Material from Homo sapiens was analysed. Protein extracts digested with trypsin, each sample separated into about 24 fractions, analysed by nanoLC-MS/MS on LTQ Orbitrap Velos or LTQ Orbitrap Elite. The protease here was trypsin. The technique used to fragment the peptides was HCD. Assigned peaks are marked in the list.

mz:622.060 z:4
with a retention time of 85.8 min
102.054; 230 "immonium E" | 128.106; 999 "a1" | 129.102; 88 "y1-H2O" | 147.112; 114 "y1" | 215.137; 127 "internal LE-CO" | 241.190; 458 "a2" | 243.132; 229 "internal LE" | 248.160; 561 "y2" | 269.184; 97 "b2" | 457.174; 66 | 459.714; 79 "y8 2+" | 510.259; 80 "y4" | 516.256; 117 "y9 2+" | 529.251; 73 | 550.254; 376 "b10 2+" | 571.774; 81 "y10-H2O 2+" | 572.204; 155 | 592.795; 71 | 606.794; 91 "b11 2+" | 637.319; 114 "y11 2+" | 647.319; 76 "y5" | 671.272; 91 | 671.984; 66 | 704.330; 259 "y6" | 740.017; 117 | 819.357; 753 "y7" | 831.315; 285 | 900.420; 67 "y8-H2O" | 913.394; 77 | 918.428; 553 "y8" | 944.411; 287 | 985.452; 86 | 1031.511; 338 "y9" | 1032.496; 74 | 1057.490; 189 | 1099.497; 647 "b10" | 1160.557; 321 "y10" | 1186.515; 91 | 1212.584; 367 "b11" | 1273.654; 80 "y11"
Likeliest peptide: (ac)-LLFGHSTEGDILELVDGHFDTK
How sure: 0.99
Monoisotopic mass: 2484.2173 Da
Matched intensity: 81%
Protein: Enolase-phosphatase E1 (ENOPH1, Q9UHY7)
Location: 162-183
Observed mass: 2484.211 Da